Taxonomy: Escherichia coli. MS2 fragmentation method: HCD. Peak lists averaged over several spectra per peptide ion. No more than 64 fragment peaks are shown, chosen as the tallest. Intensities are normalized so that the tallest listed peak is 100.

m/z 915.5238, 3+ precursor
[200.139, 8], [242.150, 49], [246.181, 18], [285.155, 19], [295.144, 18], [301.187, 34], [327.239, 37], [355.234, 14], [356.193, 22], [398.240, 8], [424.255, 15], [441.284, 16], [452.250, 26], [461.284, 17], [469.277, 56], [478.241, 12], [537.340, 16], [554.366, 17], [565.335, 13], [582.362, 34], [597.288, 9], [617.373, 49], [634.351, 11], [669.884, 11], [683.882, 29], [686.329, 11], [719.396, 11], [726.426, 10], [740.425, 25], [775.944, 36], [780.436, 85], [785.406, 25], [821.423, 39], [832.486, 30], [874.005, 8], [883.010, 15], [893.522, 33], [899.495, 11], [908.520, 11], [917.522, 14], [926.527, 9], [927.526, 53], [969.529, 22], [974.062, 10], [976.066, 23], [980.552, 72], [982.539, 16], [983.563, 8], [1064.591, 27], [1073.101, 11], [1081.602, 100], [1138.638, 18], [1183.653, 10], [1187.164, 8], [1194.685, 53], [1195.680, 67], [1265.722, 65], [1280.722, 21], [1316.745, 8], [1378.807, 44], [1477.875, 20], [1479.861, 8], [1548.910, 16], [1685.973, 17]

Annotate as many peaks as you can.
1081.602 -> y(10), 780.436 -> y(7), 980.552 -> y(9), 1195.680 -> y(22)^2, 1265.722 -> y(12), 469.277 -> b(5), 1194.685 -> y(11), 242.150 -> b(3), 617.373 -> y(6), 1378.807 -> y(13), 327.239 -> a(4), 775.944 -> b(15)^2, 582.362 -> b(6), 893.522 -> y(8), 832.486 -> b(16)^2, 683.882 -> b(13)^2, 1064.591 -> b(20)^2, 452.250 -> b(5)-NH3, 740.425 -> b(14)^2, 976.066 -> y(18)^2, 356.193 -> int AGIN, 1280.722 -> y(24)^2, 1477.875 -> y(14), 285.155 -> int GIN, 1138.638 -> y(21)^2, 554.366 -> a(6), 1685.973 -> y(16), 461.284 -> y(4), 441.284 -> a(5), 1548.910 -> y(15), 883.010 -> b(17)^2, 355.234 -> b(4), 917.522 -> b(18)-H2O^2, 565.335 -> b(6)-NH3, 478.241 -> int PDHK, 634.351 -> b(12)^2, 1073.101 -> y(20)-H2O^2, 686.329 -> int PDHKHA, 974.062 -> b(19)-H2O^2, 926.527 -> b(18)^2, 398.240 -> int GINI, 1187.164 -> y(22)-NH3^2, 874.005 -> b(17)-H2O^2

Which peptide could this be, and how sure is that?
IAGINIPDHKHAVIALTSIYGVGKTR - secure

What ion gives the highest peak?
The peak at m/z 1081.602 comes from y(10), that is, the last 10 residues (TSIYGVGKTR), charge 1+.

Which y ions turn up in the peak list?
y4, y6, y7, y8, y9, y10, y11, y12, y13, y14, y15, y16, y18, y21, y22 and y24.